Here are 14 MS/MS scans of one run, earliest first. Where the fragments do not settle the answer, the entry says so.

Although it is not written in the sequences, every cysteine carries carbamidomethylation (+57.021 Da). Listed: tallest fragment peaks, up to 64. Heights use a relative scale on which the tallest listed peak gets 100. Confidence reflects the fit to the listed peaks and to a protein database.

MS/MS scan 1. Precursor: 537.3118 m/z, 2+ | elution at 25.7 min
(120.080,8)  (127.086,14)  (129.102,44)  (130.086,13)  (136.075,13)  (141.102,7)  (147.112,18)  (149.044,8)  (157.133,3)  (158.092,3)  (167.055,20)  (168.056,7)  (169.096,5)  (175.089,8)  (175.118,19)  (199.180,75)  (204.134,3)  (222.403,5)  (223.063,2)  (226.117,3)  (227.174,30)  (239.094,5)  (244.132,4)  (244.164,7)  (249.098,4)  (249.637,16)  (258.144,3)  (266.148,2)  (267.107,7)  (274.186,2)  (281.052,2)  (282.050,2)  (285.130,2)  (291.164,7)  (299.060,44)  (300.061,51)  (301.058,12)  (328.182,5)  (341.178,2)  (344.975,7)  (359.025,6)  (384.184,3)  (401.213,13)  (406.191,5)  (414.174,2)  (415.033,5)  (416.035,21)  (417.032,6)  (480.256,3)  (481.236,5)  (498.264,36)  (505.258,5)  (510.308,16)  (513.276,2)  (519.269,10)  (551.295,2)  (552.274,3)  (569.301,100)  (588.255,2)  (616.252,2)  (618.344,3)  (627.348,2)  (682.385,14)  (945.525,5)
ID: KDVIIVDSGK
Confidence: good
Elemental formula: C47H84N12O16
Mass error: -3.5 ppm
Peak labels: y1-H2O+ (129.102), y1+ (147.112), y1-NH3+ (130.086), y3+ (291.164), y4+ (406.191), y5+ (505.258), y9+ (945.525), b2+ (244.132), y6+ (618.344), y2+ (204.134), b2-H2O+ (226.117)

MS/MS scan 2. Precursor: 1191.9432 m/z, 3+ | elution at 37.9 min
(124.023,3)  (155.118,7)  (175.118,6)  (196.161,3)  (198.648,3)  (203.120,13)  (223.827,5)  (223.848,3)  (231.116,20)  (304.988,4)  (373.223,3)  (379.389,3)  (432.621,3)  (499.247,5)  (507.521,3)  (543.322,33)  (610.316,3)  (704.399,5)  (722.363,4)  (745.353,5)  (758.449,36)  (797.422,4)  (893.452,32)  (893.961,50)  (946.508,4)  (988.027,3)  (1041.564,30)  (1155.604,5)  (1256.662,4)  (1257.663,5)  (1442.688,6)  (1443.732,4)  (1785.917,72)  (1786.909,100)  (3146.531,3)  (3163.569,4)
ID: no peptide assigned

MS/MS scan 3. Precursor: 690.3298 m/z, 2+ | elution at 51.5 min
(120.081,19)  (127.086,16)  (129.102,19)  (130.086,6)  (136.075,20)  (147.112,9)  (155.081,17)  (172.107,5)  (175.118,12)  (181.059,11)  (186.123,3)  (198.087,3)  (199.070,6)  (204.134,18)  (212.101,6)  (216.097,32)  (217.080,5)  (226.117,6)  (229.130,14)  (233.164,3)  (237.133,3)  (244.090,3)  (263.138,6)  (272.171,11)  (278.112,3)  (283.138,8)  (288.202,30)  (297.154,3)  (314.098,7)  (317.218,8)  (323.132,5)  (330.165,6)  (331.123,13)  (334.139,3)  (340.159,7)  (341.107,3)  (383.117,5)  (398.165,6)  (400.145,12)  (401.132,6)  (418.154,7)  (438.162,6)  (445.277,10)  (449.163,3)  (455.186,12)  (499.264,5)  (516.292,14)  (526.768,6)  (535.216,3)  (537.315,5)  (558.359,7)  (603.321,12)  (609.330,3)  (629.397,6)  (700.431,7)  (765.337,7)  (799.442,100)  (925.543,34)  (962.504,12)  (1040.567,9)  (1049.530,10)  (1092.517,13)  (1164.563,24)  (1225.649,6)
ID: SQDSYPVSPRPF
Confidence: firm
Elemental formula: C62H90N16O20
Mass error: -4.8 ppm
Peak labels: y7+ (799.442), b2+ (216.097), y10+ (1164.563), imm(Y) (136.075), imm(F) (120.081), y4+ (516.292), b3+ (331.123), b4-H2O+ (400.145), y5+ (603.321), y8+ (962.504), y9+ (1049.530), b3-NH3+ (314.098), b4+ (418.154), y2+ (263.138), b4-NH3+ (401.132), b2-NH3+ (199.070), y4-NH3+ (499.264), int PVSPR (537.315), int QD (244.090), b2-H2O+ (198.087)

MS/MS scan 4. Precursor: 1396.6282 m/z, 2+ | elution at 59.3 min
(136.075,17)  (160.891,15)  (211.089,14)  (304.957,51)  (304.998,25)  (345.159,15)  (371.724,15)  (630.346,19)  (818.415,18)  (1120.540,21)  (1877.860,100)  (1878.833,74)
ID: VMNFYSTAPCETAAQSGSASTGPESLK with an M+1 precursor
Confidence: tentative
Peak labels: y19+ (1877.860), y12+ (1120.540), y6+ (630.346), y8+ (818.415), imm(Y) (136.075), b3+ (345.159)

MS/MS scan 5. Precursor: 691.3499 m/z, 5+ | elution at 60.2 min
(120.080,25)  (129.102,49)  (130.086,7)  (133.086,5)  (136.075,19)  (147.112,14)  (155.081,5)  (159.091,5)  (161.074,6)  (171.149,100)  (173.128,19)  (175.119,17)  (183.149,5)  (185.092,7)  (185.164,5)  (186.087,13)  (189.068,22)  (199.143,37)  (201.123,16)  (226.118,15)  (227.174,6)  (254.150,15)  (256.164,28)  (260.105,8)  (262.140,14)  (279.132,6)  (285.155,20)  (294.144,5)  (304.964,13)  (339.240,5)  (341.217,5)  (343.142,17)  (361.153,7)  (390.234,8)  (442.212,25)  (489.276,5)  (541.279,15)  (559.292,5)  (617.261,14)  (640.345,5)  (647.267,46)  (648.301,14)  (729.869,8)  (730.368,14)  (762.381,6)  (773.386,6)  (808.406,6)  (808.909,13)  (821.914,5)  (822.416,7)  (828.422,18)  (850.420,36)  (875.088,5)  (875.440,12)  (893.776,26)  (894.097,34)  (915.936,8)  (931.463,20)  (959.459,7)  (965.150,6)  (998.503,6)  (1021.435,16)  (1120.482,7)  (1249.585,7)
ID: VVGMATVLGPRPPQESMGPSPIKVEEDEEKDK with an M+3 precursor
Confidence: firm
Elemental formula: C148H245N39O51S2
Peak labels: a2+ (171.149), y1-H2O+ (129.102), b2+ (199.143), y15++ (850.420), b3+ (256.164), y24+++ (893.776), y25+++ (931.463), y8+ (1021.435), b6-H2O+ (541.279), y2+ (262.140), y12++ isotope (730.368), y1+ (147.112), y12++ (729.869), int GMA (260.105), y3+ (390.234), y16++ (915.936), y17++ (959.459), y9+ (1120.482), int GMAT (361.153), y14++ isotope (822.416), y1-NH3+ (130.086), y13++ (773.386), b7-H2O+ (640.345), y14++ (821.914), int PIK (339.240), b6+ (559.292)

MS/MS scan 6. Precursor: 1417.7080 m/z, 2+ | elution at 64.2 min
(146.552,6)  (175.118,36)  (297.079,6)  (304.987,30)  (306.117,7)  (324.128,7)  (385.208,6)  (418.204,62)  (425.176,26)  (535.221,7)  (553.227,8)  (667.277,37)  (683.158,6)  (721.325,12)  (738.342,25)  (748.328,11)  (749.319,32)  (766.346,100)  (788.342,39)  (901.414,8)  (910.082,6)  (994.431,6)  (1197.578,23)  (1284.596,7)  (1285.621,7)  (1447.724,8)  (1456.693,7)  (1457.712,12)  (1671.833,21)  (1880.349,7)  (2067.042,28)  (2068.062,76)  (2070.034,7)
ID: GEHTQNVPLSVTLATSPAQLPSADGADR with an M+2 precursor
Confidence: good
Elemental formula: C119H194N36O44
Peak labels: b7+ (766.346), y21+ isotope (2068.062), y4+ (418.204), y8+ (788.342), b6+ (667.277), y1+ (175.118), b7-NH3+ (749.319), y21+ (2067.042), b4+ (425.176), y12+ (1197.578), b7-H2O+ (748.328), y9+ (901.414), b5+ (553.227), b14+ (1447.724), b5-H2O+ (535.221), b3-H2O+ (306.117), b3+ (324.128), y15+ (1456.693), y13+ (1284.596)

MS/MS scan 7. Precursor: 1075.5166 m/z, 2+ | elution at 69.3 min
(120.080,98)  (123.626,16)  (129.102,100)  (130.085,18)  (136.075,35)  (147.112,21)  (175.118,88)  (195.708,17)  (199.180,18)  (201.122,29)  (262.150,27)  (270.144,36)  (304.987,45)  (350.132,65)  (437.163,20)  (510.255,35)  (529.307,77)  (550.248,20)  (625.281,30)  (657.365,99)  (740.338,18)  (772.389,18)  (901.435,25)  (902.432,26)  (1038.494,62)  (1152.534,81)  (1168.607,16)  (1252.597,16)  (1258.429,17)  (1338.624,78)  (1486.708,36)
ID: LSSFDLFSVNHEDQPAVSR with an M+2 precursor
Confidence: firm
Elemental formula: C94H142N26O32
Peak labels: y6+ (657.365), imm(F) (120.080), y1+ (175.118), y10+ (1152.534), y12+ (1338.624), y5+ (529.307), int SFD (350.132), y9+ (1038.494), b3-H2O+ (270.144), b2+ (201.122), y2+ (262.150), y8+ isotope (902.432), y8+ (901.435), b5+ (550.248), int SSFD (437.163), y7+ (772.389)

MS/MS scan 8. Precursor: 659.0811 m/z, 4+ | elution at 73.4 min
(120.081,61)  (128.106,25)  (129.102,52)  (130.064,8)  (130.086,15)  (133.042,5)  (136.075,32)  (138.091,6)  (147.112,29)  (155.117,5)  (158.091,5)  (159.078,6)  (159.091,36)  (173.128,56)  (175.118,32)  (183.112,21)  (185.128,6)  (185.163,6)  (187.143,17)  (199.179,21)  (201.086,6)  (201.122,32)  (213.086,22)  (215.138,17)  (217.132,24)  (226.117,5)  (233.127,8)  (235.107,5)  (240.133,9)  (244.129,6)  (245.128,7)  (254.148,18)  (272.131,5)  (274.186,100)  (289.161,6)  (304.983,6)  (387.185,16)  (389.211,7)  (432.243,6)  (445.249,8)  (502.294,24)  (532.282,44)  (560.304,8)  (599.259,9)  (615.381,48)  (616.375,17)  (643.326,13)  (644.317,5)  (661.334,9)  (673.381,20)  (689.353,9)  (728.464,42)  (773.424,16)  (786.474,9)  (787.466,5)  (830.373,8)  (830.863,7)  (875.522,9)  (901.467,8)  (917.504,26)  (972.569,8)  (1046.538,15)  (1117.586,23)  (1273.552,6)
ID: KEEPN(+0.98)GKDKPYPDCPFLLLDVR with an M+2 precursor
Confidence: good
Elemental formula: C118H183N29O37S
Peak labels: y2+ (274.186), imm(F) (120.081), y5+ (615.381), y6+ (728.464), imm(Y) (136.075), y1+ (175.118), y4+ (502.294), b3+ (387.185), b5+ (599.259), y7+ (875.522), b2-H2O+ (240.133), b14++ (830.373), y8+ (972.569), y3+ (389.211), imm(C(cam)) (133.042), y1-NH3+ (158.091), b11++ (644.317)

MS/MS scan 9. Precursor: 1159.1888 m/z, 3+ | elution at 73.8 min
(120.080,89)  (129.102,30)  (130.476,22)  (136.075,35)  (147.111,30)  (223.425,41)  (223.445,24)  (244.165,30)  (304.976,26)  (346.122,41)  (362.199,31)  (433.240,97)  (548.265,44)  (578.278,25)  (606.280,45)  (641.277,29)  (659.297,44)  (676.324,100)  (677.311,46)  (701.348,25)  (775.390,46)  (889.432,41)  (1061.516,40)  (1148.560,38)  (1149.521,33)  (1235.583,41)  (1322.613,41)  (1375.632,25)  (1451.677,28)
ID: ITEDFIATYQANYGFSSDGASSSTANVQDANTK with an M+2 precursor
Confidence: good
Elemental formula: C148H221N39O58
Peak labels: y6+ (676.324), y4+ (433.240), imm(F) (120.080), y7+ (775.390), b5+ (606.280), y6-NH3+ (659.297), y5+ (548.265), int TED (346.122), y12+ (1235.583), y13+ (1322.613), y8+ (889.432), y10+ (1061.516), y11+ (1148.560), imm(Y) (136.075), y3+ (362.199), y1-H2O+ (129.102), y1+ (147.111), b6-H2O+ (701.348), y14-H2O+ (1375.632), a5+ (578.278)

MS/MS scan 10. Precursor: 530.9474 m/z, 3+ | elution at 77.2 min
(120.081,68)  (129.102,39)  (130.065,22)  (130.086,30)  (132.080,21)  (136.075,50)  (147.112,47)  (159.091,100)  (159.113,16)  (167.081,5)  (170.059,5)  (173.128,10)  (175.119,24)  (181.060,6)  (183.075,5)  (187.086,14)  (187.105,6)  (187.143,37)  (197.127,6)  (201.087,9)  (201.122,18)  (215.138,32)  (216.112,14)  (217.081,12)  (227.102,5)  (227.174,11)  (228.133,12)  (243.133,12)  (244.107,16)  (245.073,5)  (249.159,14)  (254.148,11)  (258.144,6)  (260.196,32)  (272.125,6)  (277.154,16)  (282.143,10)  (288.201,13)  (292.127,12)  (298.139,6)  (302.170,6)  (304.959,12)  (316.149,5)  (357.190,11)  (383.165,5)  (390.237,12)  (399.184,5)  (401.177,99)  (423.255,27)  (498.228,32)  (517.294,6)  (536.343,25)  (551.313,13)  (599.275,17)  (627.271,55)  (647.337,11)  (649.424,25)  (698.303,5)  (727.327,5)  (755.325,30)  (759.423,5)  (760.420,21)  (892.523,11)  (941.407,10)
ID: REDPEAGWLLYLK with an M+1 precursor
Confidence: firm
Elemental formula: C74H112N18O21
Peak labels: imm(W) (159.091), b3+ (401.177), b5+ (627.271), imm(Y) (136.075), y1+ (147.112), y1-H2O+ (129.102), y2+ (260.196), b4+ (498.228), y1-NH3+ (130.086), b7+ (755.325), y3+ (423.255), y4+ (536.343), y5+ (649.424), a5+ (599.275), int GW (244.107), int LY (277.154), int GW-CO (216.112), int LY-CO (249.159), int LLY (390.237), int GWL (357.190), y7+ (892.523), int LL (227.174), b8+ (941.407), int EA (201.087), int PEA (298.139), b3-H2O+ (383.165), b6+ (698.303), int PE (227.102), int EA-H2O (183.075)

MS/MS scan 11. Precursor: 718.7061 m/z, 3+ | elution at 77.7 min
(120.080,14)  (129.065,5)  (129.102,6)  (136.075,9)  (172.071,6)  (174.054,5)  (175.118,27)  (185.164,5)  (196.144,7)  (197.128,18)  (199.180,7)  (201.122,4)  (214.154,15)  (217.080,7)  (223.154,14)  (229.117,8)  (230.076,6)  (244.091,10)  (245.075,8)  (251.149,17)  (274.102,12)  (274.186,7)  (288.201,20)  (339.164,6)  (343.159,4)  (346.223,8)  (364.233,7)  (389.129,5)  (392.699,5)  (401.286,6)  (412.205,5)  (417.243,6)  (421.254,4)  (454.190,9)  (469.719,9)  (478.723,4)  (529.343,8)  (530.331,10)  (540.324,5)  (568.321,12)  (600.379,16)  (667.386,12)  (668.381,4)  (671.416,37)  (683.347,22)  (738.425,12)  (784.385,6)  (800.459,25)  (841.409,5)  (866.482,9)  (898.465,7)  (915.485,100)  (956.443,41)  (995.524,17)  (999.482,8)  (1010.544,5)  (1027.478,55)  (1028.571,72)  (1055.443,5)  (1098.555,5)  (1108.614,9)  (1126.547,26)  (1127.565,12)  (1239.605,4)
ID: HILGFDTGDAVLN(+0.98)EAAQILR
Confidence: good
Elemental formula: C95H152N26O31
Mass error: -7.1 ppm
Peak labels: y8+ (915.485), y9+ (1028.571), b10+ (1027.478), b9+ (956.443), y6+ (671.416), y1+ (175.118), b11+ (1126.547), y7+ (800.459), b6+ (683.347), y2+ (288.201), b2+ (251.149), y5+ (600.379), a2+ (223.154), imm(F) (120.080), b5+ (568.321), int DTG (274.102), int GDA (244.091), b9-H2O++ (469.719), int N(+0.98)E (245.075), y4+ (529.343), a10+ (999.482), b3-H2O+ (346.223), int LN(+0.98) (229.117), int DT (217.080), y8-NH3+ (898.465), b3+ (364.233), y3+ (401.286), a11+ (1098.555), a5+ (540.324), int DTGD (389.129), b7++ (392.699), b8-H2O++ (412.205), b8+ (841.409), b9++ (478.723), int GDAV (343.159), b4+ (421.254), int LN(+0.98)-CO (201.122)

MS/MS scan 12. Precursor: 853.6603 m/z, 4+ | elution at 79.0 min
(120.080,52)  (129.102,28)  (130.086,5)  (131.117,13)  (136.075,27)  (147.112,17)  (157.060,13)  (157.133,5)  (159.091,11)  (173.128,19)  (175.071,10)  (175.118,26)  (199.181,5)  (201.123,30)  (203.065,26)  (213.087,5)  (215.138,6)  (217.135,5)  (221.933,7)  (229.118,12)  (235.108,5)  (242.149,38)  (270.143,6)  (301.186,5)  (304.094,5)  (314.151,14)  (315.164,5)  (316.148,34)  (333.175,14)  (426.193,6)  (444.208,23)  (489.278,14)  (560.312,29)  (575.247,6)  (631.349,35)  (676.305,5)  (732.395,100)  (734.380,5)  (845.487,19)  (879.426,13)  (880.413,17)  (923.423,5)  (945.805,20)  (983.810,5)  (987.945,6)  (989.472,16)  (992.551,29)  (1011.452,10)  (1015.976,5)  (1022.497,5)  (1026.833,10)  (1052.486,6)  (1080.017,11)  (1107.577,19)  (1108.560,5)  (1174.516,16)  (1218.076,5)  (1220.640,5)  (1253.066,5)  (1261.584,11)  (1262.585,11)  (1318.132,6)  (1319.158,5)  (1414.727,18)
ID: SDLQMTVLSFEKDDDRN(+0.98)GHIDFITAASNLR with an M+2 precursor
Confidence: good
Elemental formula: C145H229N41O52S
Peak labels: y7+ (732.395), imm(F) (120.080), int LQ (242.149), y6+ (631.349), b3+ (316.148), int TV (201.123), y5+ (560.312), y9+ (992.551), b2+ (203.065), y1+ (175.118), b4+ (444.208), y25+++ (945.805), y10+ (1107.577), y8+ (845.487), int TV-CO (173.128), y13+ (1414.727), y26+++ (989.472), y4+ (489.278), int DL (229.118), y22++ (1261.584), y19++ (1080.017), a2+ (175.071), y23++ (1318.132), int IT (215.138), b5+ (575.247), b4-H2O+ (426.193), int SF (235.108), b6+ (676.305), int SNL (315.164), y11+ (1220.640), y22-NH3++ (1253.066), y18++ (1015.976), y21++ (1218.076)

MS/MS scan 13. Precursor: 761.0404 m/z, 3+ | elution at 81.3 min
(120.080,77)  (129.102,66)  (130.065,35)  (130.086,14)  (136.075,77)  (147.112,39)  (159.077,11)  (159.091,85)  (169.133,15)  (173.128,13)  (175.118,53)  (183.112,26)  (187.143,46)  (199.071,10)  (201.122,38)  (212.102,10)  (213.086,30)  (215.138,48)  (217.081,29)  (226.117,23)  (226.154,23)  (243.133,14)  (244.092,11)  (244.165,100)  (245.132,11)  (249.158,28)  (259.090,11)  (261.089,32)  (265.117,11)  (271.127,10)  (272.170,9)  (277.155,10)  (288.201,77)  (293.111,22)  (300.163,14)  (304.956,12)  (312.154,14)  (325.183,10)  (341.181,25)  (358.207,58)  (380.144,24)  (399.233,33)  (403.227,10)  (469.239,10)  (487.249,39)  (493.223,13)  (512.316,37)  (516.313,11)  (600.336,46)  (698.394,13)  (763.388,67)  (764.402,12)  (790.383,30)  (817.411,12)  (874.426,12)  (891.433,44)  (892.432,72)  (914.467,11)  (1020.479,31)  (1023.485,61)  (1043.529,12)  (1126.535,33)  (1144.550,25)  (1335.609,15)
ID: NKGVIWSEETLMEYLENPK with an M+1 precursor
Confidence: firm
Elemental formula: C102H158N24O33S
Peak labels: y2+ (244.165), imm(W) (159.091), imm(Y) (136.075), y7+ (892.432), y6+ (763.388), y1-H2O+ (129.102), y8+ (1023.485), y3+ (358.207), int TL (215.138), y5+ (600.336), int TL-CO (187.143), y4+ (487.249), y1+ (147.112), b5+ (512.316), b4+ (399.233), b10-H2O+ (1126.535), int ME (261.089), int SE (217.081), int YL-CO (249.158), y3-NH3+ (341.181), b10+ (1144.550), y2-H2O+ (226.154), b2-NH3+ (226.117), int EY (293.111), y1-NH3+ (130.086), int LE (243.133), b3+ (300.163), b6+ (698.394), y7-H2O+ (874.426), int EY-CO (265.117), b8+ (914.467), int EN (244.092), int EE (259.090), int LM (245.132), int YL (277.155), int SE-H2O (199.071), int NP (212.102), y4-H2O+ (469.239), a3+ (272.170)

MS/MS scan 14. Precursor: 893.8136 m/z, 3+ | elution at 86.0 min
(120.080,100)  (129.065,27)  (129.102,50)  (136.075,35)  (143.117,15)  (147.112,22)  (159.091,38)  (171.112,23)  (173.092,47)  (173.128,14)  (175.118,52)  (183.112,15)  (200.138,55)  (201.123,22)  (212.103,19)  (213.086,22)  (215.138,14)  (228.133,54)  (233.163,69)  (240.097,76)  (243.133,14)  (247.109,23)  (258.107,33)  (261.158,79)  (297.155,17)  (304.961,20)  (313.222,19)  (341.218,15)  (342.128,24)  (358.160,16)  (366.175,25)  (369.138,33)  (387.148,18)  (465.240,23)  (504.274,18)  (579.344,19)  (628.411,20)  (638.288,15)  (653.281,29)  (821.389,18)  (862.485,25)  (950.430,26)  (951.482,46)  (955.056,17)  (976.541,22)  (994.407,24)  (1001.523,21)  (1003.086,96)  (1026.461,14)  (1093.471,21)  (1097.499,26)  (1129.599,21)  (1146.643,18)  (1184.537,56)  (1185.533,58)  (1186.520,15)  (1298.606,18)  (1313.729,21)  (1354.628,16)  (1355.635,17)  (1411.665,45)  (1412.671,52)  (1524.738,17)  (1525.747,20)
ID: EQEWTPPTGLLLALKEEDQLLVR with an M+1 precursor
Confidence: good
Elemental formula: C121H196N30O38
Peak labels: y18++ (1003.086), b2-H2O+ (240.097), y1+ (175.118), imm(W) (159.091), b2+ (258.107), b3-H2O+ (369.138), y8+ (1001.523), y11+ (1313.729), y5+ (628.411), int PPTGLL (579.344), int ALK (313.222), y20++ (1146.643), b3+ (387.148), b9+ (1026.461)

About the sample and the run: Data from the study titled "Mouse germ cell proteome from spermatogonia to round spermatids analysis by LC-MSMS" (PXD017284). The biological material was derived from Mus musculus. The protein sample was treated with trypsin for digestion. The mass spectrometer used was Q Exactive HF, with HCD as the fragmentation method.